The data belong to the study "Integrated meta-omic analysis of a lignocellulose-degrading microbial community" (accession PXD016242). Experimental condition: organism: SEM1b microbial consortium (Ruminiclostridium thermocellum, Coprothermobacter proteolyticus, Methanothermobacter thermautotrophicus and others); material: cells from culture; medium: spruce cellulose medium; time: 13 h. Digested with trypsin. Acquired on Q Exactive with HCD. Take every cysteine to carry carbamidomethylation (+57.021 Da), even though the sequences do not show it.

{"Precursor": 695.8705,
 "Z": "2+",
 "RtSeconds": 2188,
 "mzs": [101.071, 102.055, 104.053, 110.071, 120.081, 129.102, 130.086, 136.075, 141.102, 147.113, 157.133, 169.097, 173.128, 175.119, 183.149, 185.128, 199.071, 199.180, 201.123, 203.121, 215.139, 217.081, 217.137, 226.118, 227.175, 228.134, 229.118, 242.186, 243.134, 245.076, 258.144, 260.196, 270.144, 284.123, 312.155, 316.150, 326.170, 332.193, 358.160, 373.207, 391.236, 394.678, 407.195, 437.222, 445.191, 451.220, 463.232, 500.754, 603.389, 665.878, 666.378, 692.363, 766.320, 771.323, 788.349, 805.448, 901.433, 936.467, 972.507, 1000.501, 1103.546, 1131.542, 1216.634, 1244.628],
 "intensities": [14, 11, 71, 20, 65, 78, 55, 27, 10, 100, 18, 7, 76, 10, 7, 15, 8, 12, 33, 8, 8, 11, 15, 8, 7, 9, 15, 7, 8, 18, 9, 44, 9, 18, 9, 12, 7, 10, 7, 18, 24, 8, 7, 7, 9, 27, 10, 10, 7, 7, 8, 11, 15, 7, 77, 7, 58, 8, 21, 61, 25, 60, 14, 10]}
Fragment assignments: y1 +K 147.11, y2 +I 260.20, y3 +M 391.24, y5 +LV 603.39, b6 788.35, b6(2+) 394.68, b7 +L 901.43, b7(2+) 451.22, b8 +V 1000.50, b8(2+) 500.75, b9 +M 1131.54, b10 +I 1244.63, y1-H2O 129.10, y1-NH3 130.09, y2-H2O 242.19, b6-NH3 771.32, a8 972.51, a9 1103.55, a10 1216.63, internal LD-CO 201.12, internal LD 229.12, M immonium 104.05
Proposed sequence: RCGWLDLVMIK
Assignment confidence: 99%
Other possibilities: n/a
Modified residues: only the fixed ones
Calculated mass: 1389.7261 Da
Error: +0.3 ppm
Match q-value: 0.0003
Neutral mass: 1389.726 Da
Stretches of unproven order: R1-D6